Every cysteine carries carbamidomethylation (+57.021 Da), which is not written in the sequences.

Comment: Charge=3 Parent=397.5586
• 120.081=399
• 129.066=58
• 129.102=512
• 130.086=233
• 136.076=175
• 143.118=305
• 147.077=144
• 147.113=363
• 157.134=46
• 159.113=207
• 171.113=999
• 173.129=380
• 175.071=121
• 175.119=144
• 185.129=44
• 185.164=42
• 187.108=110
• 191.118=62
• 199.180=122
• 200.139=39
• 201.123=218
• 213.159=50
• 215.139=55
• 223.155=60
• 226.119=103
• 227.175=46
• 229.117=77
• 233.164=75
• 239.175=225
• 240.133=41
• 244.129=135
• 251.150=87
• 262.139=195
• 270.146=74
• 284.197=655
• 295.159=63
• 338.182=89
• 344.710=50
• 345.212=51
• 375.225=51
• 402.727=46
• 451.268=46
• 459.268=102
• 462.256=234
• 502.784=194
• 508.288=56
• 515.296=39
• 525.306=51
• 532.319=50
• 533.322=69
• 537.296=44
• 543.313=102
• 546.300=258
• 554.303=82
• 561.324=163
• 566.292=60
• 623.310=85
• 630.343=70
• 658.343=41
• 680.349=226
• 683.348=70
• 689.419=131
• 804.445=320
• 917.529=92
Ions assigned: y1 +K at 147.113, y2 +D at 262.139, y3 +L at 375.225, y4 +S at 462.256, y5 +V at 561.324, y6 +K at 689.419, y6++ at 345.212, y7 +D at 804.445, y7++ at 402.727, y8 +L at 917.529, y8++ at 459.268, y9++ +S at 502.784, y10++ +S at 546.300, b2 +VS at 187.108, b6 at 630.343, y1-H2O at 129.102, y1-NH3 at 130.086, y2-H2O at 244.129, y5-H2O at 543.313, y10-H2O++ at 537.296, a2 at 159.113
Putative IDs:
1. VSSLDKVSLDK | 99%
Formula: C51H91N13O19 | Theoretical neutral mass: 1189.6554 Da | Explained intensity: 38% | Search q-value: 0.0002 | Precursor neutral mass: 1189.654 Da

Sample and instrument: The sample: organism: Metallosphaera javensis and Candidatus Micrarchaeota ARM-1; material: whole cells; treatment: co-culture with symbiont ARM-1. Protein cleavage by trypsin. Instrument: Orbitrap Exploris 480 (fragmentation by HCD).